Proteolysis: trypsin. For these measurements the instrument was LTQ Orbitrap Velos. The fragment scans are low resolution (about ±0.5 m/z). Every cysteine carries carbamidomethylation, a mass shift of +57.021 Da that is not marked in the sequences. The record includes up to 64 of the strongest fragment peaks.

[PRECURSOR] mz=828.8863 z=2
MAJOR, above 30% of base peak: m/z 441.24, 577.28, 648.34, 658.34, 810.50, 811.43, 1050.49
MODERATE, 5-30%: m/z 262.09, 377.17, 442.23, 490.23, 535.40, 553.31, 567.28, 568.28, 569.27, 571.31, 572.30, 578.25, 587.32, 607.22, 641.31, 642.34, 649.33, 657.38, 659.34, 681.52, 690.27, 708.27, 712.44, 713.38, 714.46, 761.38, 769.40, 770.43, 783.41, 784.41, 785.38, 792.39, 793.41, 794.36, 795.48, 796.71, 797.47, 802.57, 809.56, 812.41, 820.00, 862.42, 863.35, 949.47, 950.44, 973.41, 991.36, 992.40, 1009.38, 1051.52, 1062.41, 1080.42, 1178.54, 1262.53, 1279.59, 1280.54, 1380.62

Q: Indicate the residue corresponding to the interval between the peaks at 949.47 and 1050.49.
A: For a gap of 101.02, the match is threonine (T), with residue mass 101.05.

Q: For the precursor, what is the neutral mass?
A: The value is 1655.758 Da, the product of (m/z − 1.00728) and 2.

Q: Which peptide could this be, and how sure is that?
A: M[+15.9949]ETTQTSTIASIDSR
Confidence: 0.99

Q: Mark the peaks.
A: 262.09 -> y2 +SR, 377.17 -> y3 +D, 490.23 -> y4 +I, 577.28 -> y5 +S, 648.34 -> y6 +A, 761.38 -> y7 +I, 862.42 -> y8 +T, 949.47 -> y9 +S, 1050.49 -> y10 +T, 1178.54 -> y11 +Q, 1279.59 -> y12 +T, 1380.62 -> y13 +T, 607.22 -> b5, 708.27 -> b6 +T, 1009.38 -> b9 +STI, 1080.42 -> b10 +A, 690.27 -> b6-H2O, 991.36 -> b9-H2O, 1062.41 -> b10-H2O, 1262.53 -> b12-H2O, 820.00 -> precursor-H2O²⁺, 578.25 -> y5 M+1, 649.33 -> y6 M+1, 863.35 -> y8 M+1, 950.44 -> y9 M+1, 1051.52 -> y10 M+1

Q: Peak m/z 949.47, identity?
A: The identity of the m/z 949.47 peak is y9: the last 9 residues (STIASIDSR), charge 1+.

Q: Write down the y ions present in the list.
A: y2, y3, y4, y5, y6, y7, y8, y9, y10, y11, y12 and y13.

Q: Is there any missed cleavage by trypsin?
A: No, none.